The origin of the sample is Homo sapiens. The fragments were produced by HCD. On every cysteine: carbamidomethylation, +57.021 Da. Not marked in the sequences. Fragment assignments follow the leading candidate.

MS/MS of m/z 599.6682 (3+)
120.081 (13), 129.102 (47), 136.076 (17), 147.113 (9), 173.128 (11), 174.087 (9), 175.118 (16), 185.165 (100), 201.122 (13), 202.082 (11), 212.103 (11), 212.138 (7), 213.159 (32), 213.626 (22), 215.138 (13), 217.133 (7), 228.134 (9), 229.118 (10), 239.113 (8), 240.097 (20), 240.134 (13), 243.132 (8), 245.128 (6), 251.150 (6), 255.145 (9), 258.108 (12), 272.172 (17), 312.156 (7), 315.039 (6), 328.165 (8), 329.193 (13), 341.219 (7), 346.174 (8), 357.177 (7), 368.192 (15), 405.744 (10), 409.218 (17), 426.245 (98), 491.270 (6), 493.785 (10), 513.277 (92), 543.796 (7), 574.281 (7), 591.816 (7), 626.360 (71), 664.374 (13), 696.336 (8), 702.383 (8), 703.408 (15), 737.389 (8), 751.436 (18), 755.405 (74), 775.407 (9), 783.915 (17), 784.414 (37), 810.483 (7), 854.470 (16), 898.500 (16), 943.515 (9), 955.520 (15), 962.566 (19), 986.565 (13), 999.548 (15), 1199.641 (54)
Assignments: 175.118 is y1, 272.172 is y2, 329.193 is y3, 426.245 is y4, 213.626 is y4++, 513.277 is y5, 626.360 is y6, 755.405 is y7, 854.470 is y8, 955.520 is y9, 1199.641 is y11, 664.374 is y12++, 213.159 is b2, 341.219 is b3, 943.515 is b8, 255.145 is y2-NH3, 409.218 is y4-NH3, 737.389 is y7-H2O, 783.915 is y14-H2O++, 784.414 is y14-NH3++, 185.165 is a2, 173.128 is internal-TV-CO, 201.122 is internal-TV, 215.138 is internal-EI-CO, 217.133 is internal-PF-CO, 228.134 is internal-VQ, 229.118 is internal-VE, 240.097 is internal-QE-H2O, 243.132 is internal-EI, 245.128 is internal-PF, 258.108 is internal-QE, 328.165 is internal-PFT-H2O, 346.174 is internal-PFT, 357.177 is internal-VQE, 120.081 is imm(F)
Best match: IVQEKPFTVEISPGPR
P(correct): 99%
PTMs: none
Theoretical neutral mass: 1795.9832 Da
Precursor error: -0.3 ppm
Bonds covered: 13 of 15
Protein: Vascular cell adhesion protein 1 (VCAM1, P19320)
Location: 307-322
Protein's organism: Homo sapiens